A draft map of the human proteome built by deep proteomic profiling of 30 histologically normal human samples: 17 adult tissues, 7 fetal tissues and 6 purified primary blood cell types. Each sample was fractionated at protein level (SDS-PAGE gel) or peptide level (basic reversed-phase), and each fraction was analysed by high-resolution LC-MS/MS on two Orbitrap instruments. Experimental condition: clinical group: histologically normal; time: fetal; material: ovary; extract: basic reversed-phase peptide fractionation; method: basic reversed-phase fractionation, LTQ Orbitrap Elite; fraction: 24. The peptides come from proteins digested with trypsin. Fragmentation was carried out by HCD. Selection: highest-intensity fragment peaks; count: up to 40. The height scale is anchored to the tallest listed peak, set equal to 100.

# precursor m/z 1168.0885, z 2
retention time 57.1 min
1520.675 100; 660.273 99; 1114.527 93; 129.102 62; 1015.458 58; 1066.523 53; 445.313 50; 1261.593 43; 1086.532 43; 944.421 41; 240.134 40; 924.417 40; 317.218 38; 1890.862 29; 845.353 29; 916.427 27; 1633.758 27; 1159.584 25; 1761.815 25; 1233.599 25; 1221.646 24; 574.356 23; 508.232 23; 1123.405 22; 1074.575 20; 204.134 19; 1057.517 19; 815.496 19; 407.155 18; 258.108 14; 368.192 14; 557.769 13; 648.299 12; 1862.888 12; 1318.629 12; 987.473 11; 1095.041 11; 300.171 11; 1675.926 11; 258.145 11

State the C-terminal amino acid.
Residue: lysine (K).

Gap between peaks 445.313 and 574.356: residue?
The difference is 129.043, which corresponds to glutamate (E), residue mass 129.043.

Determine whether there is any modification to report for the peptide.
Yes: cyclisation to pyroglutamate on the N-terminus.

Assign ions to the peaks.
1520.675 (b14), 660.273 (b5), 1114.527 (b10), 129.102 (y1-H2O), 1015.458 (b9), 1066.523 (b19++), 445.313 (y4), 1261.593 (b11), 1086.532 (a10), 944.421 (b8), 240.134 (int. EK-H2O), 317.218 (y3), 1890.862 (b17), 845.353 (b7), 916.427 (a8), 1633.758 (b15), 1159.584 (p-NH3++), 1761.815 (b16), 1233.599 (a11), 1221.646 (y11), 574.356 (y5), 1074.575 (y10), 204.134 (y2), 1057.517 (b19-H2O++), 815.496 (y7), 407.155 (int. FGSD), 258.108 (int. QE), 557.769 (b10++), 1095.041 (b20++), 258.145 (int. EK)

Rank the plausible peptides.
1. (pyro)-QNRYDGQVAVFGSDLQEKLGK, probability 99%

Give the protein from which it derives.
Ubiquitin-like modifier-activating enzyme 1 (UBA1, P22314), residues 448 to 468.

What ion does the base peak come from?
It is b14 at m/z 1520.675: the first 14 residues (QNRYDGQVAVFGSD), charge 1+.

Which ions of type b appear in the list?
b5, b7, b8, b9, b10, b11, b14, b15, b16, b17, b19 and b20.